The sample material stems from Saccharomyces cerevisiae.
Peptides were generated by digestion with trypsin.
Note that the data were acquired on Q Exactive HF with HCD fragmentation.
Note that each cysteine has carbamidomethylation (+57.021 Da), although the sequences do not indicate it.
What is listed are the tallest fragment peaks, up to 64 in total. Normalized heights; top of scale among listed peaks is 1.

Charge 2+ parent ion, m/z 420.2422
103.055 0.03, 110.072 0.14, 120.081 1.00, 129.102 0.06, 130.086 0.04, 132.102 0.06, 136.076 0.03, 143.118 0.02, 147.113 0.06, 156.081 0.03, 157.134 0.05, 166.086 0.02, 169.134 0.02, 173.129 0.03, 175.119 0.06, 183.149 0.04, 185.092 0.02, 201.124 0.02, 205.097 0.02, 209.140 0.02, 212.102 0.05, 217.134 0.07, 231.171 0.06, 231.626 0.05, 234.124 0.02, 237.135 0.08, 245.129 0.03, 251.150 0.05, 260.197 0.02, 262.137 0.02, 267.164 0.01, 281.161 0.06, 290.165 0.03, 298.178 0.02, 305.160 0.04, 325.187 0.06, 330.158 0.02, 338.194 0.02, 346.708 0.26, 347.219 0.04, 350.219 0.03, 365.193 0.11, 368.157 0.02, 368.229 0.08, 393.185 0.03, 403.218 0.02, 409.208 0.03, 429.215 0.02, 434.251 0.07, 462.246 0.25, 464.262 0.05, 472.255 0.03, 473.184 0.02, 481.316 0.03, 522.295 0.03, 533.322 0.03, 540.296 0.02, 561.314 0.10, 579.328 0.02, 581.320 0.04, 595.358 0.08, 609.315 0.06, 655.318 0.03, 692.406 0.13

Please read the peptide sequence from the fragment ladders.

Given a precursor m/z of 420.2422 and a charge of 2+, the neutral mass equals 838.470 Da.

Start at 19.018 (water plus a proton) and follow the y series from the C-terminus:
y1 132.102: +113.084 = L/I
y2 231.171: +99.069 = V
y3 368.229: +137.058 = H
y4 481.316: +113.087 = L/I
y5 595.358: +114.042 = N
y6 692.406: +97.048 = P
From the last y ion up to MH+: 147.07 = F

b ions read from the N-terminal end; the starting point is a proton (1.007):
b2 245.129: +244.122 = tentatively F + P, or L/I + M, order unknown
b4 472.255: +227.126 = tentatively A + R, or L/I + N, or Q + V, order unknown
b5 609.315: +137.060 = H
Last b -> MH+ - H2O (whole peptide): 212.15 = tentatively L/I + V, order unknown

The peptide assignment is FPNLHVL, for which the calculated mass is 838.470 Da. The masses do not tell L from I, so that choice is not read from the ladders.

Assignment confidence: 99%
Peak labels:
imm H	110.072
imm F	120.081
y1	132.102
internal HV-CO	209.140
internal PN	212.102
a2	217.134
y2	231.171
internal HV	237.135
b2	245.129
internal LH	251.150
y5^2	298.178
b5^2	305.160
internal PNL	325.187
y6-NH3^2	338.194
y6^2	346.708
y3-H2O	350.219
internal NLH	365.193
y3	368.229
internal PNLH	462.246
internal NLHV	464.262
b4	472.255
y4	481.316
internal PNLHV	561.314
a5	581.320
y5	595.358
b5	609.315
y6	692.406